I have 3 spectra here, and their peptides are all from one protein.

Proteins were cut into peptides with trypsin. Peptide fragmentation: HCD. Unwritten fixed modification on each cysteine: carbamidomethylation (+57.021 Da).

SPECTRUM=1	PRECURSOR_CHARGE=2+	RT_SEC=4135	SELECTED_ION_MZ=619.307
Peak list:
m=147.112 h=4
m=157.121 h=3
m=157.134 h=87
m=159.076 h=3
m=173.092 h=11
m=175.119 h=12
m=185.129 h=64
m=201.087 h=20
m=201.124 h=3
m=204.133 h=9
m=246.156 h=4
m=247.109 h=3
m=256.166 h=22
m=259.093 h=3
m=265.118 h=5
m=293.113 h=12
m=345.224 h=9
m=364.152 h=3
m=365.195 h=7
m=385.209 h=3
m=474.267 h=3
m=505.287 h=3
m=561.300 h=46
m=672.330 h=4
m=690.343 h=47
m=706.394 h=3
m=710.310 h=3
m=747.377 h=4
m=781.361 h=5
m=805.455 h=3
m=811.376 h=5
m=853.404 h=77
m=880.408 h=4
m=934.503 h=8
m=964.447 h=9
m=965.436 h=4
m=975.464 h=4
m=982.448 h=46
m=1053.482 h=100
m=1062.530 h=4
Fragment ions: 175.12 [y1 +R], 246.16 [y2 +A], 345.22 [y3 +V], 474.27 [y4 +E], 561.30 [y5 +S], 690.34 [y6 +E], 853.40 [y7 +Y], 982.45 [y8 +E], 1053.48 [y9 +A], 185.13 [b2 +AI], 256.17 [b3 +A], 385.21 [b4 +E], 672.33 [y6-18], 157.13 [a2], 173.09 [int. AE-28], 201.09 [int. AE], 265.12 [int. EY-28], 293.11 [int. EY], 364.15 [int. AEY]
Ranked matches:
1. AIAEYESEVAR | firm, 99%

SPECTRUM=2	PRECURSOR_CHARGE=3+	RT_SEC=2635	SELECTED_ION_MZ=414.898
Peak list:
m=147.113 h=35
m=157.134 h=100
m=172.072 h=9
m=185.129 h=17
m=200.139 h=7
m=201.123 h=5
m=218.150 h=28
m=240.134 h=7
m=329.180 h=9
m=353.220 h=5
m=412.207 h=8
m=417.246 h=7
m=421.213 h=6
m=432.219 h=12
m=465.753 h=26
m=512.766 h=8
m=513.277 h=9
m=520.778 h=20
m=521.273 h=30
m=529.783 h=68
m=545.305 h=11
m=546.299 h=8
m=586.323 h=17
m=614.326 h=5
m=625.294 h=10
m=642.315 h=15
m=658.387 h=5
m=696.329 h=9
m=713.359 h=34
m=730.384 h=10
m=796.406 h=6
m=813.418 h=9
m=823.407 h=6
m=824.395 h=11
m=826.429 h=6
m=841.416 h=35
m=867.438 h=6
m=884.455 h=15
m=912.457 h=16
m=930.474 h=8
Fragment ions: 147.11 [y1 +K], 218.15 [y2 +A], 417.25 [y4 +AQ], 465.75 [y8(2+)], 529.78 [y9(2+) +Q], 586.32 [y10(2+) +I], 185.13 [b2 +AI], 513.28 [b9(2+)], 200.14 [y2-18], 201.12 [y2-17], 329.18 [y3-17], 520.78 [y9-18(2+)], 521.27 [y9-17(2+)], 157.13 [a2]
Ranked matches:
1. AIQIRDEAQAK | firm, 99%

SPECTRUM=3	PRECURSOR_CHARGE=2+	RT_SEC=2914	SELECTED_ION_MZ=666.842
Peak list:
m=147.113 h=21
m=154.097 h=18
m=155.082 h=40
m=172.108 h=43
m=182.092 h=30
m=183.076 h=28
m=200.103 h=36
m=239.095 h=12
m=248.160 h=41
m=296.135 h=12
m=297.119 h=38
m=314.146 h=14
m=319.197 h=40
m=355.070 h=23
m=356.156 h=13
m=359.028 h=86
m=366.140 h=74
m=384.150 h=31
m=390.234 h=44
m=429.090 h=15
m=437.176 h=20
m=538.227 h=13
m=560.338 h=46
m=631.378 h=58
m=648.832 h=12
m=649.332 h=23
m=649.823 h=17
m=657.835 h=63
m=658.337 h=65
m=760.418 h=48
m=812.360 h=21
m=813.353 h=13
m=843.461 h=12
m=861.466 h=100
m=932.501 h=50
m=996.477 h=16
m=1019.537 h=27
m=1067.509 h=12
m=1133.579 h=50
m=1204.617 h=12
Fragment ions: 147.11 [y1 +K], 248.16 [y2 +T], 319.20 [y3 +A], 390.23 [y4 +A], 560.34 [y6 +GL], 631.38 [y7 +A], 760.42 [y8 +E], 861.47 [y9 +T], 932.50 [y10 +A], 1019.54 [y11 +S], 1133.58 [y12 +N], 1204.62 [y13 +A], 200.10 [b2 +QA], 314.15 [b3 +N], 843.46 [y9-18], 182.09 [b2-18], 183.08 [b2-17], 296.14 [b3-18], 297.12 [b3-17], 384.15 [b4-17], 812.36 [b9-18], 996.48 [b11-18], 1067.51 [b12-18], 172.11 [a2], 657.84 [precursor-18(2+)], 658.34 [precursor-18(2+) M+1]
Ranked matches:
1. QANSATEAGLAATK | firm, 99%

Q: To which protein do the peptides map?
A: Uncharacterized protein (Bd2697, Q6MJS2, Bdellovibrio bacteriovorus).

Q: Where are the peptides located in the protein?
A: AIQIRDEAQAK (140-150), QANSATEAGLAATK (171-184), AIAEYESEVAR (326-336).

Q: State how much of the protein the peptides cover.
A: Of 407 residues, they cover 36 (9%).